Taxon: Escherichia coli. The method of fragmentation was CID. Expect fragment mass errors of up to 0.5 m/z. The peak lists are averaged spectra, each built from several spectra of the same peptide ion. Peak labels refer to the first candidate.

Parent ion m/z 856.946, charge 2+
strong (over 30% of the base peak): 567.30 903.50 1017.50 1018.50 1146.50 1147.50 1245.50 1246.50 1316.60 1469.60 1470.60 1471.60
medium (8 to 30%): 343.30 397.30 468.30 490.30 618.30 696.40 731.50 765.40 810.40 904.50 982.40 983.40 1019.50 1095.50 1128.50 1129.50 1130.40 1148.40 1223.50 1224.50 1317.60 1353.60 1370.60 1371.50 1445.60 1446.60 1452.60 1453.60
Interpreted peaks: y3 343.30, b4 397.30, b5 468.30, y4 490.30, b6 567.30, y5 618.30, b7 696.40, y6 731.50, b8 810.40, y8 903.50, y8 13C 904.50, b10 982.40, b10 13C 983.40, y9 1017.50, y9 13C 1018.50, b11 1095.50, y10-H2O 1128.50, y10-NH3 1129.50, y10-NH3 13C 1130.40, y10 1146.50, y10 13C 1147.50, b12 1223.50, b12 13C 1224.50, y11 1245.50, y11 13C 1246.50, y12 1316.60, y12 13C 1317.60, b13-NH3 1353.60, b13 1370.60, b13 13C 1371.50, y13 1445.60, y13 13C 1446.60, b14-NH3 1452.60, b14-NH3 13C 1453.60, b14 1469.60, b14 13C 1470.60
Best candidate: PAVEAVENGDIQFVPK, near certain, 99%
Modified residues: none | Molecular formula: C77H121N19O25 | Bond coverage: 11 of 15 | Protein: Valine--tRNA ligase (valS, P07118) | Location: 392-407 | Species: Escherichia coli | Stretches of unproven order: P1-V3, G9-D10, P15-K16